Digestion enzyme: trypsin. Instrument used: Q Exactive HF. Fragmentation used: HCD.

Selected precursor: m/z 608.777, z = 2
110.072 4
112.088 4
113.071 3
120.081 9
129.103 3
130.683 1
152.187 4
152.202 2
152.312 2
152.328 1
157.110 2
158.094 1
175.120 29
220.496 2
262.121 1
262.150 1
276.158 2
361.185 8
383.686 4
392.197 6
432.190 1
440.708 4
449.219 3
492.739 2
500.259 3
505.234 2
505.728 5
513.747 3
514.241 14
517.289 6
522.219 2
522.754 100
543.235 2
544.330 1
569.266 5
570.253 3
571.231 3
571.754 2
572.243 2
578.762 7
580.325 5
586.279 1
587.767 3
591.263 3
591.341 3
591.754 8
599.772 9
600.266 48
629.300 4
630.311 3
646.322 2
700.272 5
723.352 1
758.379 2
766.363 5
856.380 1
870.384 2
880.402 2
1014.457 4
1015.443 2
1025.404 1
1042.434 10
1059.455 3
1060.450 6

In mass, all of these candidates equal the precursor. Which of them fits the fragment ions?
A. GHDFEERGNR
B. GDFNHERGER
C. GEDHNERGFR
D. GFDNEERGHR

Choice B (GDFNHERGER). Matched b and y ion counts: 2 for A, 11 for B, 2 for C and 4 for D.

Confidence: 0.99
Ion assignments: 175.12 = y1+; 361.19 = y3+; 517.29 = y4+; 646.32 = y5+; 392.20 = y6++; 449.22 = y7++; 522.75 = y8++; 571.23 = b5+; 700.27 = b6+; 856.38 = b7+; 1042.43 = b9+; 157.11 = y1-H2O+; 158.09 = y1-NH3+; 500.26 = y4-NH3+; 629.30 = y5-NH3+; 766.36 = y6-NH3+; 383.69 = y6-NH3++; 880.40 = y7-NH3+; 440.71 = y7-NH3++; 513.75 = y8-H2O++; 514.24 = y8-NH3++; 571.75 = y9-NH3++; 1025.40 = b9-NH3+; 543.24 = a5+; 599.77 = p-H2O++; 600.27 = p-NH3++; 262.12 = FN internal; 110.07 = imm H; 112.09 = imm R-NH3; 120.08 = imm F